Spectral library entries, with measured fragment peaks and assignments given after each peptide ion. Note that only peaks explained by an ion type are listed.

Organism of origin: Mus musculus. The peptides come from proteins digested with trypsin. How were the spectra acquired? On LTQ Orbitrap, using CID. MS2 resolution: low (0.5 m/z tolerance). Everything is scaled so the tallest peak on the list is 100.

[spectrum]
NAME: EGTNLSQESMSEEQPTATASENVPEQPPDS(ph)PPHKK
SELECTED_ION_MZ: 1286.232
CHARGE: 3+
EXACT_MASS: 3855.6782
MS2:
- 412.15=4.79 = y3
- 606.35=18.63 = y5
- 670.23=15.01 = y11++ or y12-H3PO4++
- 718.89=21.33 = y12++
- 773.37=7.29 = y6
- 969.12=5.60 = y17++
- 984.63=5.19 = y9-H3PO4
- 1006.07=6.63 = y19-H3PO4++
- 1019.54=9.31 = y18++
- 1082.28=52.10 = y9
- 1083.39=6.89 = y9 isotope
- 1105.25=9.41 = y21-H3PO4++ or y20++
- 1109.14=10.58 = y30-H2O+++ or y30-NH3+++
- 1154.31=22.05 = y21++
- 1209.15=4.24 = y22-H2O++
- 1211.29=8.91 = b23++
- 1241.70=45.46 = y11-H3PO4
- 1242.55=4.52 = y11-H3PO4 isotope
- 1253.72=100.00 = p-H3PO4+++
- 1338.67=4.32 = y12-H3PO4
- 1390.71=16.05 = y25++
- 1499.84=5.05 = y27++
- 1532.52=4.13 = b14-H2O
- 1535.76=4.11 = y13
- 1550.43=7.60 = b14
- 1564.46=10.52 = y28++
- 1622.74=8.04 = y30-H3PO4++
- 1671.85=27.47 = y30++
- 1674.23=7.51 = b32-H3PO4++
- 1820.00=9.38 = b17
Confidence: firm